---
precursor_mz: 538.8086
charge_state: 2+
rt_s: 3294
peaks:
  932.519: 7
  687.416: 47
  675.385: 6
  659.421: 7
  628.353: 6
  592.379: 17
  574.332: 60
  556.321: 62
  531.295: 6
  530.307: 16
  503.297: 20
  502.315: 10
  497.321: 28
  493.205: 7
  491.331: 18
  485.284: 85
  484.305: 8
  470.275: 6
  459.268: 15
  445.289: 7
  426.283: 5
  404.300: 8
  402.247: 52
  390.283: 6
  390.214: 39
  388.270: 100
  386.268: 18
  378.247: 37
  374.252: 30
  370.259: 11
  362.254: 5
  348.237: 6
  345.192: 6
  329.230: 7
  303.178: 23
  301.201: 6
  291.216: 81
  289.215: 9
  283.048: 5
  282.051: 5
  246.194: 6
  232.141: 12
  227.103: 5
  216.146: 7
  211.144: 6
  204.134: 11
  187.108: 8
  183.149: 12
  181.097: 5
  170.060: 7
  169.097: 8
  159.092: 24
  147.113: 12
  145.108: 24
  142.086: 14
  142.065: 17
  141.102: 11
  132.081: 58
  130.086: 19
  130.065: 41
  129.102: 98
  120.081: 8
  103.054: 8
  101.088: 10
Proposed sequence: (itraq4)-SAVVMGRGR
Estimated probability: 50%
Peaks accounted for: 675.385 is y6; 232.141 is b1; 303.178 is b2; 402.247 is b3; 374.252 is a3; 145.108 is cleaved tag

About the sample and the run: Derived from Homo sapiens. The sample: material: brain vessel tissue; groups in itraq mix: control and three intracranial aneurysm subgroups (pooled). The proteins underwent trypsin digestion. Peptides were fragmented with HCD and the spectra were recorded on LTQ Orbitrap.